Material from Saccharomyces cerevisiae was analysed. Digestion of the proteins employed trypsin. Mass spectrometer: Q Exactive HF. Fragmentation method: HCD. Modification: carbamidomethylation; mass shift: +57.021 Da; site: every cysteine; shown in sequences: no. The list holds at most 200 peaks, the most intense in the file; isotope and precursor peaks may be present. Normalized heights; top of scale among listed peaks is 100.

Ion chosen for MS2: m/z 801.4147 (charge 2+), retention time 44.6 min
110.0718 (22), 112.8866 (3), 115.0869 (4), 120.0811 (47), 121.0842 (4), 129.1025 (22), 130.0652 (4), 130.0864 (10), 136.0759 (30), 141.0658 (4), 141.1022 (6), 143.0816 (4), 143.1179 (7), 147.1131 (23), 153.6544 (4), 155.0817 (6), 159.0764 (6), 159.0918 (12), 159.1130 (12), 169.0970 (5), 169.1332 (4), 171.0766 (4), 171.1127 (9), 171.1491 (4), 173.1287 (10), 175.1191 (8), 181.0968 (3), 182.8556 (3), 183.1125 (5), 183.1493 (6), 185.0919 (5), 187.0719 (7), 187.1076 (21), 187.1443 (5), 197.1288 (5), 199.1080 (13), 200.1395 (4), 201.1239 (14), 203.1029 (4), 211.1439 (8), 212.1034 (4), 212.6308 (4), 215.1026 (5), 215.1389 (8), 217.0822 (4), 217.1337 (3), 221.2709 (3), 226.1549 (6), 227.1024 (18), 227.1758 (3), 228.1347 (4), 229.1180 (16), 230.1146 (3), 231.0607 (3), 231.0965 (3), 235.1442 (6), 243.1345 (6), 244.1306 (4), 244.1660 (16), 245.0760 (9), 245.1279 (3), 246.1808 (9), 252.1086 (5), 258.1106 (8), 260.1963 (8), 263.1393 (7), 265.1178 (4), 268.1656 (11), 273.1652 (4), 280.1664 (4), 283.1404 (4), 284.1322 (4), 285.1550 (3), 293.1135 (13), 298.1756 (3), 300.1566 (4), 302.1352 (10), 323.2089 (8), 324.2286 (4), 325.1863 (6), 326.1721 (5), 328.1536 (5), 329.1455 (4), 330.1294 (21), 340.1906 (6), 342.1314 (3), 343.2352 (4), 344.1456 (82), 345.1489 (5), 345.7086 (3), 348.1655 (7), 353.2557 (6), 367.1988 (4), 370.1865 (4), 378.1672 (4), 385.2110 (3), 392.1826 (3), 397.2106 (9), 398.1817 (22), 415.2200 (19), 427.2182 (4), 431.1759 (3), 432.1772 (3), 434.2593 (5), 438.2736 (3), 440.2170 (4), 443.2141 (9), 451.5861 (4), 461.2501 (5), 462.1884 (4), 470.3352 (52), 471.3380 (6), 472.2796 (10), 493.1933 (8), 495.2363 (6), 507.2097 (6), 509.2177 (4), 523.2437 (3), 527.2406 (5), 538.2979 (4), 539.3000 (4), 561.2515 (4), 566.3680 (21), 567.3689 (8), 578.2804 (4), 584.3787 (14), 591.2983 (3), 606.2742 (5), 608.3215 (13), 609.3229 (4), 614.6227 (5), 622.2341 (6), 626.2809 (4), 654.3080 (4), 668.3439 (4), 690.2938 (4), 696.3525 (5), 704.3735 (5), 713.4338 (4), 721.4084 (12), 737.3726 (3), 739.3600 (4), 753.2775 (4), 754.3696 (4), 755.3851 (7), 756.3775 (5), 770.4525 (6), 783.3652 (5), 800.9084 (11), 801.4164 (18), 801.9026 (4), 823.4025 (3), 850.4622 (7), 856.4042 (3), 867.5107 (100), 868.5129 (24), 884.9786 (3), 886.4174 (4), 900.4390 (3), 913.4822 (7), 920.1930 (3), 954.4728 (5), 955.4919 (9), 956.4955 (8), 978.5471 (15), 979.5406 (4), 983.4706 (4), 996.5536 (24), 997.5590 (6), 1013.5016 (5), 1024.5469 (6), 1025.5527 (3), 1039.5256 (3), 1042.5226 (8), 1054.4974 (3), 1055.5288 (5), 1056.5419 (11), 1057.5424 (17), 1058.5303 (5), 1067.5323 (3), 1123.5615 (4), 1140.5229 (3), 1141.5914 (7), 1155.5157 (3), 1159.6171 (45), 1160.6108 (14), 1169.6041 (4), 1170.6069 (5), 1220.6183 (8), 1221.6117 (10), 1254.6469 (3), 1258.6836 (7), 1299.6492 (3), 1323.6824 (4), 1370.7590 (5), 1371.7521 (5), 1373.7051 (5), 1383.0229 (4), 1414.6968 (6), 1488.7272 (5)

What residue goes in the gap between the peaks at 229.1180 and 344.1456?
For a gap of 115.0276, the match is aspartate (D), with residue mass 115.0269.

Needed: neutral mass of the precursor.
(m/z − 1.00728) × 2 = 1600.815 Da.

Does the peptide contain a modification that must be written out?
No, nothing to report.

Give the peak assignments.
147.1131 y1 +K, 260.1963 y2 +I, 470.3352 y4 +PL, 584.3787 y5 +N, 770.4525 y6 +W, 867.5107 y7 +P, 434.2593 y7++, 996.5536 y8 +E, 1159.6171 y9 +Y, 1258.6836 y10 +V, 1373.7051 y11 +D, 1488.7272 y12 +D, 229.1180 b2 +ID, 344.1456 b3 +D, 443.2141 b4 +V, 606.2742 b5 +Y, 129.1025 y1-H2O, 130.0864 y1-NH3, 978.5471 y8-H2O, 1141.5914 y9-H2O, 201.1239 a2, 415.2200 a4, 578.2804 a5, 801.4164 parent++, 183.1493 PL-CO internal, 187.1076 DV-CO internal, 199.1080 EP-CO internal, 211.1439 PL internal, 212.1034 NP internal, 215.1026 DV internal, 227.1024 EP internal, 227.1758 LI internal, 231.0607 DD internal, 235.1442 VY-CO internal, 263.1393 VY internal, 265.1178 YE-CO internal, 293.1135 YE internal, 324.2286 PLI internal, 325.1863 NPL internal, 330.1294 DDV internal, 378.1672 DVY internal, 392.1826 VYE internal, 398.1817 PWN internal, 438.2736 NPLI internal, 493.1933 DDVY internal, 495.2363 PWNP internal, 507.2097 DVYE internal, 608.3215 PWNPL internal, 721.4084 PWNPLI internal, 136.0759 imm Y, 159.0918 imm W, 345.1489 b3 M+1, 471.3380 y4 M+1, 609.3229 PWNPL internal M+1, 868.5129 y7 M+1, 997.5590 y8 M+1, 1160.6108 y9 M+1

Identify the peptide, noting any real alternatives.
1. IDDVYEPWNPLIK, 99%

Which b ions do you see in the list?
b2, b3, b4 and b5.

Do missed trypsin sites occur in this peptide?
Missed sites: 0.

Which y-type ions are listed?
y1, y2, y4, y5, y6, y7, y8, y9, y10, y11 and y12.

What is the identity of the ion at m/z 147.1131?
For m/z 147.1131, the assignment is y1: the last residue (K), charge 1+.